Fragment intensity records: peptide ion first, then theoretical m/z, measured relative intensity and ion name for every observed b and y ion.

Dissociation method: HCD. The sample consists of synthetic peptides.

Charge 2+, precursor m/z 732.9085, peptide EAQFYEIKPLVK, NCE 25
[147.113] 360 "y1";
[201.087] 70 "b2";
[246.181] 170 "y2";
[329.146] 739 "b3";
[359.265] 20 "y3";
[456.318] 889 "y4";
[476.214] 320 "b4";
[495.305] 80 "y8++";
[553.779] 10 "b9++";
[568.839] 240 "y9++";
[584.413] 500 "y5";
[632.869] 649 "y10++";
[639.277] 190 "b5";
[659.856] 20 "b11++";
[668.387] 260 "y11++";
[697.497] 470 "y6";
[768.320] 270 "b6";
[826.540] 779 "y7";
[881.404] 200 "b7";
[989.603] 999 "y8";
[1009.499] 30 "b8";
[1136.671] 709 "y9";
[1219.636] 60 "b10";
[1264.730] 50 "y10";
[1318.704] 130 "b11"

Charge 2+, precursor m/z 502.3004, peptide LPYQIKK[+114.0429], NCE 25
[211.144] 100 "b2";
[261.156] 60 "y1";
[374.207] 30 "b3";
[389.251] 100 "y2";
[397.232] 80 "y5++";
[445.758] 999 "y6++";
[615.350] 30 "b5";
[630.393] 90 "y4";
[743.445] 30 "b6";
[793.457] 240 "y5";
[890.509] 120 "y6"

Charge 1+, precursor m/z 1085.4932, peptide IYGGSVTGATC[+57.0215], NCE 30
[179.048] 320 "y1";
[277.155] 130 "b2";
[280.096] 999 "y2";
[351.133] 210 "y3";
[391.198] 190 "b4";
[509.202] 899 "y5";
[577.298] 190 "b6";
[608.271] 170 "y6";
[678.346] 180 "b7";
[735.367] 190 "b8";
[806.404] 260 "b9";
[809.346] 180 "y9"

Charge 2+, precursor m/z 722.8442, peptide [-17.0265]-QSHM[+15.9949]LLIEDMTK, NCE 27
[147.113] 480 "y1";
[248.160] 559 "y2";
[336.130] 779 "b3";
[379.201] 569 "y3";
[483.166] 869 "b4";
[494.228] 509 "y4";
[596.250] 909 "b5";
[623.271] 909 "y5";
[623.812] 549 "y10++";
[649.791] 80 "b11++";
[667.328] 40 "y11++";
[709.334] 999 "b6";
[736.355] 999 "y6";
[822.418] 509 "b7";
[849.439] 909 "y7";
[951.460] 210 "b8";
[962.523] 719 "y8";
[1066.487] 440 "b9";
[1109.558] 340 "y9";
[1197.528] 160 "b10";
[1298.576] 110 "b11"

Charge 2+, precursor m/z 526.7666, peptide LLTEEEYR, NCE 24
[175.119] 20 "y1";
[227.175] 430 "b2";
[328.223] 60 "b3";
[338.182] 50 "y2";
[413.682] 160 "y6++";
[467.225] 40 "y3";
[470.225] 50 "y7++";
[596.267] 130 "y4";
[725.310] 150 "y5";
[826.358] 999 "y6";
[939.442] 90 "y7"

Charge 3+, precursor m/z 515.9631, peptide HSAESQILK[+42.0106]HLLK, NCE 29
[147.113] 739 "y1";
[225.098] 140 "b2";
[260.197] 430 "y2";
[373.281] 150 "y3";
[397.268] 120 "y6++";
[425.178] 150 "b4";
[453.810] 120 "y7++";
[561.356] 100 "y9++";
[587.304] 460 "b10++";
[640.269] 999 "b6";
[643.846] 430 "b11++";
[680.445] 949 "y5";
[700.388] 110 "b12++";
[704.912] 390 "y12++";
[753.353] 410 "b7";
[793.529] 969 "y6";
[866.437] 110 "b8";
[906.614] 250 "y7";
[1036.542] 110 "b9"

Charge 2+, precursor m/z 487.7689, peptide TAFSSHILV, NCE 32
[118.086] 290 "y1";
[173.092] 999 "b2";
[231.170] 240 "y2";
[316.145] 70 "b6++";
[401.727] 40 "y7++";
[481.313] 120 "y4";
[568.345] 80 "y5";
[631.283] 220 "b6";
[655.377] 300 "y6";
[744.367] 150 "b7";
[802.446] 569 "y7";
[857.452] 40 "b8";
[873.483] 120 "y8"

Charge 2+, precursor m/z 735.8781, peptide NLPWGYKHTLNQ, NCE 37
[147.076] 999 "y1";
[228.134] 380 "b2";
[261.119] 669 "y2";
[325.187] 430 "b3";
[374.203] 120 "y3";
[549.280] 180 "b9++";
[573.788] 170 "y9++";
[612.310] 939 "y5";
[622.315] 310 "y10++";
[740.405] 350 "y6";
[903.468] 110 "y7";
[960.490] 799 "y8";
[1097.553] 320 "b9";
[1146.569] 500 "y9";
[1243.622] 480 "y10"

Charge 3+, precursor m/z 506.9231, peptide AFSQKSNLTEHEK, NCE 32
[147.113] 70 "y1";
[207.111] 40 "y3++";
[219.113] 230 "b2";
[276.155] 80 "y2";
[306.145] 20 "b3";
[322.156] 30 "y5++";
[378.698] 10 "y6++";
[413.214] 210 "y3";
[489.256] 20 "b9++";
[542.257] 140 "y4";
[543.283] 260 "y9++";
[607.312] 60 "y10++";
[643.305] 370 "y5";
[649.330] 20 "b6";
[650.828] 999 "y11++";
[724.362] 140 "y12++";
[756.389] 100 "y6";
[763.373] 60 "b7";
[870.432] 110 "y7";
[957.464] 420 "y8";
[1085.559] 220 "y9"

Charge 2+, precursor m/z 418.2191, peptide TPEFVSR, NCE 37
[175.119] 500 "y1";
[199.108] 599 "b2";
[262.151] 230 "y2";
[328.150] 40 "b3";
[361.219] 280 "y3";
[367.695] 120 "y6++";
[508.288] 999 "y4";
[637.330] 989 "y5";
[734.383] 170 "y6"

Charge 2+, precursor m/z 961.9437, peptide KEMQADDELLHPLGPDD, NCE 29
[249.072] 20 "y2";
[258.145] 50 "b2";
[346.124] 210 "y3";
[389.185] 80 "b3";
[403.146] 360 "y4";
[516.230] 90 "y5";
[517.244] 40 "b4";
[588.281] 50 "b5";
[613.283] 999 "y6";
[655.806] 210 "b11++";
[703.308] 80 "b6";
[704.332] 70 "b12++";
[750.342] 170 "y7";
[760.874] 160 "b13++";
[789.385] 130 "b14++";
[818.335] 80 "b7";
[863.426] 50 "y8";
[895.425] 140 "b16++";
[947.378] 40 "b8";
[976.510] 40 "y9";
[1060.462] 70 "b9";
[1105.552] 50 "y10";
[1173.546] 190 "b10";
[1220.579] 50 "y11";
[1310.604] 300 "b11";
[1335.606] 50 "y12";
[1406.643] 50 "y13";
[1407.657] 30 "b12";
[1520.741] 10 "b13"

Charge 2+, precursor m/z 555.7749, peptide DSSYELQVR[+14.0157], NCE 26
[189.135] 150 "y1";
[203.066] 210 "b2";
[288.203] 180 "y2";
[290.098] 110 "b3";
[329.698] 10 "y5++";
[411.229] 130 "y6++";
[416.262] 410 "y3";
[453.162] 40 "b4";
[454.745] 100 "y7++";
[498.261] 20 "y8++";
[529.346] 769 "y4";
[582.204] 70 "b5";
[658.388] 999 "y5";
[695.288] 20 "b6";
[821.452] 490 "y6";
[908.484] 350 "y7";
[922.415] 10 "b8"